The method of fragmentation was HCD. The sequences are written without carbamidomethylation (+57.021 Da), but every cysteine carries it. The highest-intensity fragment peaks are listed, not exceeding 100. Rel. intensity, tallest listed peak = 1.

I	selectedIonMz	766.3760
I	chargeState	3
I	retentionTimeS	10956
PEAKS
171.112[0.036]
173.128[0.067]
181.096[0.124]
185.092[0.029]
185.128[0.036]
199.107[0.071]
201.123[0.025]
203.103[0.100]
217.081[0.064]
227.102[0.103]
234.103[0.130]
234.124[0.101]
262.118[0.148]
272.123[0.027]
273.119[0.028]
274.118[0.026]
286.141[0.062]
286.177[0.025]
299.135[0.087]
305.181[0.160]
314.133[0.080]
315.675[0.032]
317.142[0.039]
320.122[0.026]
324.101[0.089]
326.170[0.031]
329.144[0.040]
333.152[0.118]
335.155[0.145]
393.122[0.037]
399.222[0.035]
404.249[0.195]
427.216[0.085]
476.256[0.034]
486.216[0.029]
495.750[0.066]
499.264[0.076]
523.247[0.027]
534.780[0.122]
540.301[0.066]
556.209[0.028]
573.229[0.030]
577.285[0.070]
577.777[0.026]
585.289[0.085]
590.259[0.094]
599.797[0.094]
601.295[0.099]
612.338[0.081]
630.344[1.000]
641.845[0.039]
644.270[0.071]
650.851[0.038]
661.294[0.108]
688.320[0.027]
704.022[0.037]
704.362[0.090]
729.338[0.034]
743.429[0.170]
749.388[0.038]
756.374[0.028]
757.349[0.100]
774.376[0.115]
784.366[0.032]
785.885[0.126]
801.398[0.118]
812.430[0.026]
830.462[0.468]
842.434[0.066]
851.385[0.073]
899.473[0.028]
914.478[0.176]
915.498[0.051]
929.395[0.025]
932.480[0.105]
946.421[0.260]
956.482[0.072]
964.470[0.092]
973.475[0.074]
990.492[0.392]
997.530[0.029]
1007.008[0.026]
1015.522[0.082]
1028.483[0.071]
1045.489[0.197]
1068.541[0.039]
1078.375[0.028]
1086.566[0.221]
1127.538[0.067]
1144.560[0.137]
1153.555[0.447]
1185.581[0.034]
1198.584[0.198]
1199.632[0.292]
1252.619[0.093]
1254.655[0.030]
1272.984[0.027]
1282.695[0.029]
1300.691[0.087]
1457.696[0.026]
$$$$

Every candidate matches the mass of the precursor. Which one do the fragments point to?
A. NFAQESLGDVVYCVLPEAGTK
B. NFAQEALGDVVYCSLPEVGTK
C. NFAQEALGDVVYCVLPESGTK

B fits best. Number of matched b and y ions: 4 for A, 19 for B and 15 for C.

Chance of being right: 0.99
Assignments:
305.181: y3
404.249: y4
630.344: y6
315.675: y6++
743.429: y7
830.462: y8
990.492: y9
495.750: y9++
1153.555: y10
577.285: y10++
1252.619: y11
262.118: b2
333.152: b3
590.259: b5
661.294: b6
774.376: b7
946.421: b9
1045.489: b10
1144.560: b11
612.338: y6-H2O
973.475: y9-NH3
573.229: b5-NH3
644.270: b6-NH3
756.374: b7-H2O
757.349: b7-NH3
929.395: b9-NH3
1127.538: b11-NH3
234.124: a2
171.112: internal-LG
173.128: internal-SL-CO
185.128: internal-AL
199.107: internal-PE-CO
201.123: internal-SL
227.102: internal-PE
272.123: internal-GDV
286.141: internal-LGD
324.101: internal-YC
326.170: internal-PEV
329.144: internal-AQE
427.216: internal-SLPE